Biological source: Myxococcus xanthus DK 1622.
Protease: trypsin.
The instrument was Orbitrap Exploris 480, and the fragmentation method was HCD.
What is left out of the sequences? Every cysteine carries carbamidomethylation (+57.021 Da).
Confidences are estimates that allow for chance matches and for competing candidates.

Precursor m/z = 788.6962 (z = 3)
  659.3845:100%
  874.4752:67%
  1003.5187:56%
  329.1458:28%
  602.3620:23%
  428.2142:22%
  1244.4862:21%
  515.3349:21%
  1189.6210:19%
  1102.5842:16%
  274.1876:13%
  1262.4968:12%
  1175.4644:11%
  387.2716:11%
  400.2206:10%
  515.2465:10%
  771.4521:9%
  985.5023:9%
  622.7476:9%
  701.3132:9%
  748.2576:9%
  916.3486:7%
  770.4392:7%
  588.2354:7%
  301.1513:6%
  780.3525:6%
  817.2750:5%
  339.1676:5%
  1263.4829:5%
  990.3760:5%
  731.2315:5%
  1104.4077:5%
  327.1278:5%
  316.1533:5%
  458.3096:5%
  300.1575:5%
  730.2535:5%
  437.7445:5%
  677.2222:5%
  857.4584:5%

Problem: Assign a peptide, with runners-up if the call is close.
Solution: GAAEVSGECENASVESQGSGALVR (prob. 0.99)

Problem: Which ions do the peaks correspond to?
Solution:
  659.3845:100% y7
  874.4752:67% y9
  1003.5187:56% y10
  329.1458:28% b4
  602.3620:23% y6
  428.2142:22% b5
  1244.4862:21% b13-H2O
  515.3349:21% y5
  1189.6210:19% y12
  1102.5842:16% y11
  274.1876:13% y2
  1262.4968:12% b13
  1175.4644:11% b12
  387.2716:11% y3
  400.2206:10% a5
  515.2465:10% b6
  771.4521:9% none
  985.5023:9% y10-H2O
  622.7476:9% none
  701.3132:9% b8
  748.2576:9% none
  916.3486:7% none
  770.4392:7% none
  588.2354:7% none
  301.1513:6% a4
  780.3525:6% none
  817.2750:5% none
  339.1676:5% none
  1263.4829:5% none
  990.3760:5% b10
  731.2315:5% none
  1104.4077:5% none
  327.1278:5% none
  316.1533:5% int EVS
  458.3096:5% y4
  300.1575:5% int AEV
  730.2535:5% none
  437.7445:5% y9++
  677.2222:5% none
  857.4584:5% none

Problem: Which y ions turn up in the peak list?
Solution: y2, y3, y4, y5, y6, y7, y9, y10, y11 and y12.